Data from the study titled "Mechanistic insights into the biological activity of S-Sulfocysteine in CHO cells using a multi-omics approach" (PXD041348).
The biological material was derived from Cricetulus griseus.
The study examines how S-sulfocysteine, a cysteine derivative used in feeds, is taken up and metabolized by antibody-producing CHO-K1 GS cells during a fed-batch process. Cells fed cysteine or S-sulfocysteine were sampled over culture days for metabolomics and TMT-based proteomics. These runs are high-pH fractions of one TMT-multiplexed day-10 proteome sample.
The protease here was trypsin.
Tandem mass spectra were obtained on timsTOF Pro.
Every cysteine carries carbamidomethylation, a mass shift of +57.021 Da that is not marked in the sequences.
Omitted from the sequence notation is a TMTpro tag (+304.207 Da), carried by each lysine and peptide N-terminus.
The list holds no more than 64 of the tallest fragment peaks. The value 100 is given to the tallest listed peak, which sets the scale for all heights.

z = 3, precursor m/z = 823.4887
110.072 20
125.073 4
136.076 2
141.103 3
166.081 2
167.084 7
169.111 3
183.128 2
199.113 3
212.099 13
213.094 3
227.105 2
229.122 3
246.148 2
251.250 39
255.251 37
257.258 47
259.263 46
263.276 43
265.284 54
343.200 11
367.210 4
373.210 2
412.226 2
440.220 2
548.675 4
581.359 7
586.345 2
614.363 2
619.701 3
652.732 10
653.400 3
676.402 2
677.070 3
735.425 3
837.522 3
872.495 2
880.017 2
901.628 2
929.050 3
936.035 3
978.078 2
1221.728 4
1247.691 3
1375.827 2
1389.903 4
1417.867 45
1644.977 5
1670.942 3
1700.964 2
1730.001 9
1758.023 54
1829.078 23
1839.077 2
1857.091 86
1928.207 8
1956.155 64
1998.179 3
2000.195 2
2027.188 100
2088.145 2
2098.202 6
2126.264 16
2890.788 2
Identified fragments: 2027.188 (b13) | 1857.091 (b11) | 1956.155 (b12) | 1758.023 (b10) | 1417.867 (b7) | 110.072 (H immonium) | 2126.264 (b14) | 343.200 (y3) | 581.359 (b2) | 229.122 (y2-17) | 735.425 (b4) | 929.050 (b11(2+)) | 936.035 (y15-17(2+)) | 837.522 (int PGHKL) | 136.076 (Y immonium) | 227.105 (int PE) | 246.148 (y2) | 1839.077 (b11-18) | 872.495 (b5)
Likeliest peptide: YLPGHKLPENVVAVPNL (99%)
Chemical formula: C103[13C]14H188N24[15N]4O29; Calculated monoisotopic mass: 2467.4448 Da; Matched intensity: 50%; Backbone bonds with an ion: 10 of 16; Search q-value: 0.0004; Observed mass: 2467.444 Da